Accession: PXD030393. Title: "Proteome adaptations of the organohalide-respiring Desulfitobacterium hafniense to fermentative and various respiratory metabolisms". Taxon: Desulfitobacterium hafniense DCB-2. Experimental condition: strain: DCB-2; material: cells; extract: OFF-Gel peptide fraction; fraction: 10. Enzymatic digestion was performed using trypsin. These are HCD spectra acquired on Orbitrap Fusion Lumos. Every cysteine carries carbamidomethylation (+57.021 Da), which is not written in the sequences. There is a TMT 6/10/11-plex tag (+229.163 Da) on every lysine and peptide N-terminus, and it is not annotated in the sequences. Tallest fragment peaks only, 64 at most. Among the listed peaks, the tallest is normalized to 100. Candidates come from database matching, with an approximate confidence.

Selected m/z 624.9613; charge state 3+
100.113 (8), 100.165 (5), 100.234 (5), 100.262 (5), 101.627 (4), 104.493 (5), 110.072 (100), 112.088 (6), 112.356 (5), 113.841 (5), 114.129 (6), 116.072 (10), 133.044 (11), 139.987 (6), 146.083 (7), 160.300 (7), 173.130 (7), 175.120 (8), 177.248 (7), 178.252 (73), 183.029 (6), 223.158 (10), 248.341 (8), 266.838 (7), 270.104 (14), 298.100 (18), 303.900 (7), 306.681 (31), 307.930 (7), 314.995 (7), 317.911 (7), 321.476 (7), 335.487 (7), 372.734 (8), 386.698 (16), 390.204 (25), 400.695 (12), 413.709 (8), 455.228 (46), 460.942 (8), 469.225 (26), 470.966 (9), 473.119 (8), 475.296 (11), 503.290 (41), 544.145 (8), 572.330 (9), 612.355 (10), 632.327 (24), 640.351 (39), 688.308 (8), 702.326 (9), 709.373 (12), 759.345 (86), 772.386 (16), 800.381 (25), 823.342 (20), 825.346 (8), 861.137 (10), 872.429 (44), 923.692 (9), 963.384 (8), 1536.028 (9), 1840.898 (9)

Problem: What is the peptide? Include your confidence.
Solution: CLHCHIGSNEM(+15.99)NR
Reliability: very strong

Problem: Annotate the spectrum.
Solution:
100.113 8 none
100.165 5 none
100.234 5 none
100.262 5 none
101.627 4 none
104.493 5 none
110.072 100 immonium H
112.088 6 immonium R-NH3
112.356 5 none
113.841 5 none
114.129 6 none
116.072 10 none
133.044 11 immonium C(cam)
139.987 6 none
146.083 7 none
160.300 7 none
173.130 7 none
175.120 8 y1
177.248 7 none
178.252 73 none
183.029 6 none
223.158 10 none
248.341 8 none
266.838 7 none
270.104 14 none
298.100 18 none
303.900 7 none
306.681 31 none
307.930 7 none
314.995 7 none
317.911 7 none
321.476 7 none
335.487 7 none
372.734 8 none
386.698 16 none
390.204 25 b1
400.695 12 b4++
413.709 8 none
455.228 46 none
460.942 8 none
469.225 26 b5++
470.966 9 none
473.119 8 none
475.296 11 a2
503.290 41 b2
544.145 8 none
572.330 9 none
612.355 10 a3
632.327 24 none
640.351 39 b3
688.308 8 none
702.326 9 y6-CH4SO
709.373 12 none
759.345 86 y7-CH4SO
772.386 16 a4
800.381 25 b4
823.342 20 y7
825.346 8 none
861.137 10 none
872.429 44 y8-CH4SO
923.692 9 none
963.384 8 none
1536.028 9 none
1840.898 9 none

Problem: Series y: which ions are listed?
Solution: y1 and y7.

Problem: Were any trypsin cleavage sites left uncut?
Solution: Zero missed sites.

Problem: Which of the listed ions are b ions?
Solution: b1, b2, b3, b4 and b5.

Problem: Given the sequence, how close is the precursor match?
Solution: The calculated m/z equals 624.9537; accordingly, the error equals +12.2 ppm.